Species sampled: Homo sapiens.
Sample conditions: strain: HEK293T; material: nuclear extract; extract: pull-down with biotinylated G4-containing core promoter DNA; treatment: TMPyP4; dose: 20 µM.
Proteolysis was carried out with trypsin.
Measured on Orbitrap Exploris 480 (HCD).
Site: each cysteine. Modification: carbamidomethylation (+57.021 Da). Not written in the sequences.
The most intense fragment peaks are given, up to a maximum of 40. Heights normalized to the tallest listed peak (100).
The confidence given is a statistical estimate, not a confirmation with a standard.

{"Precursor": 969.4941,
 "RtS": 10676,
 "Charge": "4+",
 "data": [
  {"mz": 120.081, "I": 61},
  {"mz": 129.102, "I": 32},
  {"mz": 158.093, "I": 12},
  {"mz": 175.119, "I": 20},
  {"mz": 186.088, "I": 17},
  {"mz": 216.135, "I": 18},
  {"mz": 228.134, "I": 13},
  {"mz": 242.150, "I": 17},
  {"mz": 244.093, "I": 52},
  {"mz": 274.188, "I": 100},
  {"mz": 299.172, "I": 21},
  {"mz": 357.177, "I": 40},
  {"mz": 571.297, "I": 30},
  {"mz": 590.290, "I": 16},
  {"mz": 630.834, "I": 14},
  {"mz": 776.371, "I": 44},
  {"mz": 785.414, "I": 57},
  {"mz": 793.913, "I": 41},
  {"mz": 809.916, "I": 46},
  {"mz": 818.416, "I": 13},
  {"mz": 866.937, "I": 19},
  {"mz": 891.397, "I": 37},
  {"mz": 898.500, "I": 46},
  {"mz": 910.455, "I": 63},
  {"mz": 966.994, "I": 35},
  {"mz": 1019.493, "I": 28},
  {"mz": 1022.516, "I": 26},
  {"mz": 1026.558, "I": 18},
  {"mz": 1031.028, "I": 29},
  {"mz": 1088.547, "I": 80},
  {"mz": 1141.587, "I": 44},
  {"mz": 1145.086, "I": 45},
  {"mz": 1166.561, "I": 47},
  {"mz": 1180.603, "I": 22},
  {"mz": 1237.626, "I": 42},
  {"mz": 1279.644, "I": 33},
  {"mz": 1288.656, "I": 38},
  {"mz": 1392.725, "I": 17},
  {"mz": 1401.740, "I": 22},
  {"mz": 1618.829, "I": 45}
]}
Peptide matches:
1. SKLDQGGVIQDFINALDQLSNPELLFKDWSNDVR [0.99]
Modifications: none; Theoretical neutral mass: 3873.9537 Da; Share of listed intensity explained: 96%; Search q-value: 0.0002; Observed mass: 3873.947 Da; Order not fixed by the main ion series: S1-K2, L3-V8, P22-E23, S30-D32
Assignments: 120.08 (imm F); 158.09 (y1-NH3); 175.12 (y1); 186.09 (internal QG); 216.14 (b2); 228.13 (internal IN); 242.15 (internal IQ); 244.09 (internal DQ); 274.19 (y2); 299.17 (internal INA); 357.18 (internal LDQ); 571.30 (b11 2+); 590.29 (y5); 776.37 (y6); 785.41 (b8); 793.91 (b15 2+); 809.92 (y13 2+); 866.94 (y14 2+); 891.40 (y7); 898.50 (b9); 910.46 (y15 2+); 966.99 (y16 2+); 1019.49 (y8); 1022.52 (y17-NH3 2+); 1026.56 (b10); 1031.03 (y17 2+); 1088.55 (y18 2+); 1141.59 (b11); 1145.09 (y19 2+); 1166.56 (y9); 1180.60 (y20 2+); 1237.63 (y21 2+); 1279.64 (y10); 1288.66 (b12); 1392.73 (y11); 1401.74 (b13); 1618.83 (y13)